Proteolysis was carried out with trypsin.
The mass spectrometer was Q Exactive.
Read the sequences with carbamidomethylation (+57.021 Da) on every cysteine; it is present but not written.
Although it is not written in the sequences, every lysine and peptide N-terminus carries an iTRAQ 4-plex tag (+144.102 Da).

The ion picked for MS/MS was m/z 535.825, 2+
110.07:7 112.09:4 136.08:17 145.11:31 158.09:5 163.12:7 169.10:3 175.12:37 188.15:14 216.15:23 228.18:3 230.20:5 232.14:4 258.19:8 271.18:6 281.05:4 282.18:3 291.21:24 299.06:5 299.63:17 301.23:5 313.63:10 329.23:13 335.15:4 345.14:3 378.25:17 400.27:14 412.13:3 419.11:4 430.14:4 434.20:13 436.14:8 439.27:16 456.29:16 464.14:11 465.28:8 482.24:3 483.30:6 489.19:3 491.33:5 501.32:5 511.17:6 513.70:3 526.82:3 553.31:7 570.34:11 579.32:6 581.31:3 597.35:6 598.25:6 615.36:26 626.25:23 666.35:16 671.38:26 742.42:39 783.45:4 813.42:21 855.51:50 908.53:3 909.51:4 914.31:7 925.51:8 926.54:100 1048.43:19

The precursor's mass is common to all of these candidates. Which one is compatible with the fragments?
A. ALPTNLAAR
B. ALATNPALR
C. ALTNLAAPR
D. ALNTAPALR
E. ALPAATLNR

Choice B (ALATNPALR). Looking at matched b and y ions, we get 5 for A, 12 for B, 5 for C, 8 for D and 5 for E.

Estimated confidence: 99%
Identified fragments: y(1) 175.12, y(4) 456.29, y(5) 570.34, y(6) 671.38, y(7) 742.42, y(8) 855.51, b(1) 216.15, b(2) 329.23, b(3) 400.27, b(4) 501.32, b(5) 615.36, b(7) 783.45, y(1)-17 158.09, y(2)-17 271.18, y(4)-17 439.27, y(5)-17 553.31, b(4)-18 483.30, b(5)-18 597.35, a(1) 188.15, a(2) 301.23, p-18^2+ 526.82, int. PA 169.10, int. PAL 282.18, immonium R-17 112.09, whole tag 145.11